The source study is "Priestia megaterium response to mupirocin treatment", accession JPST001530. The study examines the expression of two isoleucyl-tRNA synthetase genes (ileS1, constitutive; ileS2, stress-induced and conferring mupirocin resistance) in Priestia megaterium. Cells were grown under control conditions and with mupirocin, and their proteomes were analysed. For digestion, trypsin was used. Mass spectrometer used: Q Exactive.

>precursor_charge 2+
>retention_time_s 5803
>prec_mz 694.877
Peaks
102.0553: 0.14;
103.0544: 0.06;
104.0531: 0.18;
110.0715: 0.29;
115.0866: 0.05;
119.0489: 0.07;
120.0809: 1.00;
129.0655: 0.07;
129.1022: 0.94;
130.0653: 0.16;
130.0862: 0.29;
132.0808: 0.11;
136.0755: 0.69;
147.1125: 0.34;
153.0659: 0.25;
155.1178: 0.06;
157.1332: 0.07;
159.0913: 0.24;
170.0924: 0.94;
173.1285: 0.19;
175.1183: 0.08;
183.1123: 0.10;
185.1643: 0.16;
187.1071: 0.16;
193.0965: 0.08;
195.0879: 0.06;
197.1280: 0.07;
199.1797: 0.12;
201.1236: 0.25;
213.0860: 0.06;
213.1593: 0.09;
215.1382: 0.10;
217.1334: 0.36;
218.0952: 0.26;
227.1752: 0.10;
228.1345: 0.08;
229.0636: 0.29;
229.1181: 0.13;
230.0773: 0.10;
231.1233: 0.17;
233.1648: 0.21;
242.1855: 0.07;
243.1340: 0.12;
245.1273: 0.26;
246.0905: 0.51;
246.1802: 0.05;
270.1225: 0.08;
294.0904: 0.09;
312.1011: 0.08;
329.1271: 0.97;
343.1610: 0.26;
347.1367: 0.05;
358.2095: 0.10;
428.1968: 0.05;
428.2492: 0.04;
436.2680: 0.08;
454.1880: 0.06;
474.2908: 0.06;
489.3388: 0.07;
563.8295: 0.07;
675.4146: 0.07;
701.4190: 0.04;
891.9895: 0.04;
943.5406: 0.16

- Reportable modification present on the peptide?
  The answer is no.

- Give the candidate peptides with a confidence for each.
  NMTVLELNDLVK, probability 0.99

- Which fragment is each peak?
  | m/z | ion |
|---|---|
| 147.1125 | y1 |
| 246.1802 | y2 |
| 474.2908 | y4 |
| 701.4190 | y6 |
| 943.5406 | y8 |
| 246.0905 | b2 |
| 347.1367 | b3 |
| 129.1022 | y1-H2O |
| 130.0862 | y1-NH3 |
| 229.0636 | b2-NH3 |
| 329.1271 | b3-H2O |
| 428.1968 | b4-H2O |
| 218.0952 | a2 |
| 343.1610 | int. LND |
| 102.0553 | immonium E |
| 104.0531 | immonium M |